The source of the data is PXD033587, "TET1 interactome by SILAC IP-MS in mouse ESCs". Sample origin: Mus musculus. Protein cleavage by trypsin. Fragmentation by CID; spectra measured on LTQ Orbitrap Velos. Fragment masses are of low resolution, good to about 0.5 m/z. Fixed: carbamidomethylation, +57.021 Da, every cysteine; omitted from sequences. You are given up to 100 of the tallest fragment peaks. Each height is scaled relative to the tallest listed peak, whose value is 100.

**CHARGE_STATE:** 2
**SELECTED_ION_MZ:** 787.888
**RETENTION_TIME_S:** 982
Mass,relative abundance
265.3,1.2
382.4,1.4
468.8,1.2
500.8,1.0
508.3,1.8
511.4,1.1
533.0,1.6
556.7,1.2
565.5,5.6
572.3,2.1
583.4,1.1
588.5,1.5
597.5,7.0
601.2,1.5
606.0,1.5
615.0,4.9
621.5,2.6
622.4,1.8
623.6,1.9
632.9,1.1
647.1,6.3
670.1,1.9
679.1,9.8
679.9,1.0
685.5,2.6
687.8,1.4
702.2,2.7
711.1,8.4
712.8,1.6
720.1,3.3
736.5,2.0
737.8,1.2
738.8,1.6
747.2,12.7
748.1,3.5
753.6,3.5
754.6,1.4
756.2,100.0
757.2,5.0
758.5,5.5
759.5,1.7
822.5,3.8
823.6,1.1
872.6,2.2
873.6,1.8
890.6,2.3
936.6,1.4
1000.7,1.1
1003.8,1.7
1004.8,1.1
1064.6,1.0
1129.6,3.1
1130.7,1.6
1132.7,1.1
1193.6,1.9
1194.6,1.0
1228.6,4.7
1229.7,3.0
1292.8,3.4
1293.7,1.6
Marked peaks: 572.3 (b4); 597.5 (b9(2+)); 621.5 (y5-H2O); 647.1 (b10(2+)); 685.5 (b5); 711.1 (b11(2+)); 753.6 (y6); 754.6 (y6+i); 822.5 (b6); 823.6 (b6+i); 872.6 (y7-H2O); 890.6 (y7); 1292.8 (b10); 1293.7 (b10+i)
Proposed sequence: R(+10.01)M(+15.99)EELHNQEVQK(+8.01) - confident, 99%
Monoisotopic mass: 1573.7638 Da | Backbone bonds with an ion: 6 of 11 | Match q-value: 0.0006 | Protein: Non-POU domain-containing octamer-binding protein (Nono, Q99K48) | Position in protein: 327-338 | Measured neutral mass: 1573.761 Da | Residues whose order the peaks leave open: R1-E4, N7-E9